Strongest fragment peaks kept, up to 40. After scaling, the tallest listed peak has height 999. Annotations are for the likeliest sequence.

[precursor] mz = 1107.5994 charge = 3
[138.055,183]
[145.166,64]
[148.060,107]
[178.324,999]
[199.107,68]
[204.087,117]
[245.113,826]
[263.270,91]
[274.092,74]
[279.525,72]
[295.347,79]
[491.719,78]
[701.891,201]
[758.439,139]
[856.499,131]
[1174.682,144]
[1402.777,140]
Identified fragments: 148.06: y_1, 245.11: y_2, 1174.68: b_8, 1402.78: b_10, 701.89: b_10^2, 758.44: b_11^2, 856.50: b_13-18^2
Peptide matches:
* MTLETK[TMT6plex]QIVEILTAYASAVGIGTTQVQPE	60%

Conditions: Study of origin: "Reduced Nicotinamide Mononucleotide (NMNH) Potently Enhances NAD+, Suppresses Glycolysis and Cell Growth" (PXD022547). The sample is from Homo sapiens. Sample details: material: cultured cells. Cleavage enzyme: trypsin. Fragmentation was carried out by HCD, with Orbitrap Fusion Lumos as the instrument.